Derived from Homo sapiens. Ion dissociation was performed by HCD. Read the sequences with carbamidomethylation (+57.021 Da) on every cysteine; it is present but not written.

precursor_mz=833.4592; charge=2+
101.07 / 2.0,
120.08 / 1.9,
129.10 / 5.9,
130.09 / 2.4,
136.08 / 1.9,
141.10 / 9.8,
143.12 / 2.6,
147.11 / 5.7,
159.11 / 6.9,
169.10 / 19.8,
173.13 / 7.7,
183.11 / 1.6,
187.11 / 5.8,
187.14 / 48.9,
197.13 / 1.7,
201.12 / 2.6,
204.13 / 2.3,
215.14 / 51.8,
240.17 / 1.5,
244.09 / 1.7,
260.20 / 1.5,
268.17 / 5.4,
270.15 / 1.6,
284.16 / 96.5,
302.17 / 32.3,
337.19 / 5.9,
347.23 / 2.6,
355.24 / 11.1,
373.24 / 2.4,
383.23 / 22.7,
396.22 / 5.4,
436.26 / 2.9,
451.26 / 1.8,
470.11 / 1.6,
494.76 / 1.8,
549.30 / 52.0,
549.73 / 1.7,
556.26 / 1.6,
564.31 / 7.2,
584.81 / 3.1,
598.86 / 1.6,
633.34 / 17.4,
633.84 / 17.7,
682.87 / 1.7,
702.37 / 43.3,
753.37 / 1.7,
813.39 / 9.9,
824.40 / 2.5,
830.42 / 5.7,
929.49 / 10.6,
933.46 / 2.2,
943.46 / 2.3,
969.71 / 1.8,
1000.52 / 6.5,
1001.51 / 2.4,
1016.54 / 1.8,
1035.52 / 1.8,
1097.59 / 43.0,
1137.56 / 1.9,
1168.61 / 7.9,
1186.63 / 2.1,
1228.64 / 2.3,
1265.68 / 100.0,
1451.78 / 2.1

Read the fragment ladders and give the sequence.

Since the precursor at m/z 833.4592 has charge 2+, its neutral mass is 1664.904 Da.

y series, C-terminal residue first, counted from water plus a proton (19.018):
y1 147.11: +128.09 = K
y2 260.20: +113.09 = L/I
y3 347.23: +87.03 = S
y ion 702.37: +355.14 = an unresolved gap
y ion 830.42: +128.05 = Q
y ion 929.49: +99.07 = V
y ion 1000.52: +71.03 = A
y ion 1097.59: +97.07 = P
y ion 1168.61: +71.02 = A
y ion 1265.68: +97.07 = P
y ion 1451.78: +186.10 = perhaps S + V (order unknown)
Between the last y ion and the whole peptide (MH+): 214.13 = perhaps L/I + T (order unknown)

For the b series, read from the N-terminus and start from a proton (1.007):
b2 215.14: +214.13 = perhaps L/I + T (order unknown)
b3 302.17: +87.03 = S

Given the precursor mass, the b ion at 302.17 and the y ion at 1265.68 break bonds that are 99.07 apart: V

These steps get as far as <gap 214.13>SVPAPAVQ<gap 355.14>SLK, leaving the gaps open. L = Leu or Ile.

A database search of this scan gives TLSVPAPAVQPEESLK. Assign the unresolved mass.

214.13: TL, 214.132 by calculation
355.14: PEE, 355.138 by calculation
The whole peptide comes to 1664.899 Da, against 1664.904 measured.

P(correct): 99%
Annotation: 147.11 [y1], 260.20 [y2], 347.23 [y3], 702.37 [y6], 830.42 [y7], 929.49 [y8], 1000.52 [y9], 1097.59 [y10], 549.30 [y10++], 1168.61 [y11], 584.81 [y11++], 1265.68 [y12], 633.34 [y12++], 682.87 [y13++], 1451.78 [y14], 215.14 [b2], 302.17 [b3], 129.10 [y1-H2O], 130.09 [y1-NH3], 197.13 [b2-H2O], 284.16 [b3-H2O], 383.23 [b4-H2O], 187.14 [a2], 141.10 [internal PA-CO], 159.11 [internal SV-CO], 169.10 [internal PA], 173.13 [internal LS-CO], 183.11 [internal LS-H2O], 187.11 [internal SV], 201.12 [internal LS], 268.17 [internal VPA], 337.19 [internal PAPA], 396.22 [internal PAVQ], 436.26 [internal PAPAV], 556.26 [internal PEESL], 564.31 [internal PAPAVQ], 101.07 [immonium Q], 633.84 [y12++ isotope]